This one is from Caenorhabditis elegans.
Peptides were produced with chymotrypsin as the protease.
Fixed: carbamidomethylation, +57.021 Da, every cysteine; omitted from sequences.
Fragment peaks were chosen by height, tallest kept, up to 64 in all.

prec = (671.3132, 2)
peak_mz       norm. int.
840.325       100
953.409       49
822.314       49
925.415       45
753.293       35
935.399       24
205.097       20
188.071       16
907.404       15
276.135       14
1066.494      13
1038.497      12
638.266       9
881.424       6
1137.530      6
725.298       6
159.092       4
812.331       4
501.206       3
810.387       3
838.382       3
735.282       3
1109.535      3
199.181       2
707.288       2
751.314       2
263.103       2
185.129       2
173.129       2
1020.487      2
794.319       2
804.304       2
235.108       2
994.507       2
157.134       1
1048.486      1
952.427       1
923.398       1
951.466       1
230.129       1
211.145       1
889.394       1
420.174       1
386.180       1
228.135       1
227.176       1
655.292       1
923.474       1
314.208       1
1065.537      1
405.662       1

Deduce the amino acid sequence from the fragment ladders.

The 2+ precursor at m/z 671.3132 corresponds to a neutral mass of 1340.612 Da.

b series | from N-terminus | start H+ (1.007):
b ion 386.180: +385.173 = an unresolved gap
b ion 501.206: +115.026 = D
b ion 638.266: +137.060 = H
b ion 753.293: +115.027 = D
b ion 840.325: +87.032 = S
b ion 953.409: +113.084 = L/I
b ion 1066.494: +113.085 = L/I
b ion 1137.530: +71.036 = A
What is left from the last b ion to MH+ less water: 186.08 = W

The steps fix <gap 385.173>DHDSLLAW, where a mass stands for residues that they leave open. I and L are not distinguished.

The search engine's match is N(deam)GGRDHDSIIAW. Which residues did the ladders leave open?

The gap of 385.173 is N(deam)GGR, calculated 385.171.
Calculated mass 1340.611 Da; observed 1340.612 Da.

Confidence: near certain
Marked peaks: 157.134 = int(IA-28), 159.092 = immonium W, 185.129 = int(IA), 199.181 = int(II-28), 205.097 = y1, 227.176 = int(II), 276.135 = y2, 314.208 = int(SII), 386.180 = b4, 501.206 = b5, 638.266 = b6, 725.298 = a7, 735.282 = b7-18, 753.293 = b7, 812.331 = a8, 822.314 = b8-18, 840.325 = b8, 925.415 = a9, 935.399 = b9-18, 953.409 = b9, 1038.497 = a10, 1048.486 = b10-18, 1066.494 = b10, 1109.535 = a11, 1137.530 = b11